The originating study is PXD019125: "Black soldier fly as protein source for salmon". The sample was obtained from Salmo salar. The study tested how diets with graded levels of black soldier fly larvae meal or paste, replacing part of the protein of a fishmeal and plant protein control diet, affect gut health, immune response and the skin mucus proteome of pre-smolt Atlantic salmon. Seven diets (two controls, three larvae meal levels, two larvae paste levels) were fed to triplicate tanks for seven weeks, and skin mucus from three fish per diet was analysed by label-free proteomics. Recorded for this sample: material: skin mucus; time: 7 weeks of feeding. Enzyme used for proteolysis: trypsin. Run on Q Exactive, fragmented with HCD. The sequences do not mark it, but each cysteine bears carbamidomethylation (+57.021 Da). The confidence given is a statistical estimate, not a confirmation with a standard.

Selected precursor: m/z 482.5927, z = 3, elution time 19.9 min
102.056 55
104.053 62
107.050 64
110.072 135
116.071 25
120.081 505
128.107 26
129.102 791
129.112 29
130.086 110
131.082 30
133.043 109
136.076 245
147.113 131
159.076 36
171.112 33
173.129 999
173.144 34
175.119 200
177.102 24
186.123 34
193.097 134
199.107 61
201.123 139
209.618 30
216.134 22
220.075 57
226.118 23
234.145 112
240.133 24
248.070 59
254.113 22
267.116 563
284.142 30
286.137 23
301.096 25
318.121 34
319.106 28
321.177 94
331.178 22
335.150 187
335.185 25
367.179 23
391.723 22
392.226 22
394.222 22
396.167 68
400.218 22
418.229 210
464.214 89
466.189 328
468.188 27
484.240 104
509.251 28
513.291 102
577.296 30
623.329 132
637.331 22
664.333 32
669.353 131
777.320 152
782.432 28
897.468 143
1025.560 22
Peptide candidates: {"SLGYKDLGKYSSK": "99%"}
Mods: none | Chemical formula: C65H104N16O21 | Mass error: +0.1 ppm | Explained intensity: 49% | Cleavages seen: 9 of 12 | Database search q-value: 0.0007 | Protein: Calpain-2 catalytic subunit isoform X1 (LOC106578801, A0ABM3DHF7) | Protein positions: 57-69 | Organism: Salmo salar
What each peak is: 147.11 y1+; 234.15 y2+; 321.18 y3+; 484.24 y4+; 669.35 y6+; 335.19 y6++; 782.43 y7+; 391.72 y7++; 897.47 y8+; 1025.56 y9+; 513.29 y9++; 623.33 y11++; 201.12 b2+; 664.33 b6+; 129.10 y1-H2O+; 130.09 y1-NH3+; 216.13 y2-H2O+; 240.13 b3-H2O+; 173.13 a2+; 464.21 int. GYKD; 136.08 Imm-Y